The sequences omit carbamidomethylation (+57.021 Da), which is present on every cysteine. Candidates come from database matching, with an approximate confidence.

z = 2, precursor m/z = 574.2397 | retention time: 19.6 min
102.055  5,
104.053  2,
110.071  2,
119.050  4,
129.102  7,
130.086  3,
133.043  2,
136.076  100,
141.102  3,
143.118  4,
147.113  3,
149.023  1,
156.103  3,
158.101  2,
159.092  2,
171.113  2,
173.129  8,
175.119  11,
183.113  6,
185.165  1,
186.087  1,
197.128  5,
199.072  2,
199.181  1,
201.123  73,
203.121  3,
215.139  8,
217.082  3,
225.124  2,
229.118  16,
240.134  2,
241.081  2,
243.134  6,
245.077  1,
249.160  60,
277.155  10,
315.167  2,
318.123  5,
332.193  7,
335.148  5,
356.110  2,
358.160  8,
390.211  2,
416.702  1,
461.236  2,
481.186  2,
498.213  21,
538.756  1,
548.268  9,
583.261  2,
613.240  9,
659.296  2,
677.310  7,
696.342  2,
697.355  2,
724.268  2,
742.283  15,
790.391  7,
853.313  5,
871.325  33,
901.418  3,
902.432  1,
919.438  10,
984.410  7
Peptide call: YLEEDYCR
Reliability: 0.99
Elemental formula: C49H70N12O18S
Precursor mass error: -0.3 ppm
Cleavages seen: 7 of 7
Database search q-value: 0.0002
Stretches of unproven order: none
Peaks accounted for:
| m/z | ion |
|---|---|
| 102.06 | imm. E |
| 133.04 | imm. C(cam) |
| 136.08 | imm. Y |
| 175.12 | y1 |
| 215.14 | int. LE-CO |
| 217.08 | int. ED-CO |
| 225.12 | int. LE-H2O |
| 243.13 | int. LE |
| 245.08 | int. ED |
| 249.16 | a2 |
| 277.16 | b2 |
| 318.12 | y2-NH3 |
| 335.15 | y2 |
| 481.19 | y3-NH3 |
| 498.21 | y3 |
| 613.24 | y4 |
| 724.27 | y5-H2O |
| 742.28 | y5 |
| 853.31 | y6-H2O |
| 871.33 | y6 |
| 984.41 | y7 |

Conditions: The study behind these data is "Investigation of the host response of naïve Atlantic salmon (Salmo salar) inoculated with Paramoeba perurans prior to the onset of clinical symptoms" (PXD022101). Taxonomy: Salmo salar. Recorded for this sample: material: blood serum. Cleaved with trypsin. Acquired on Q Exactive with HCD.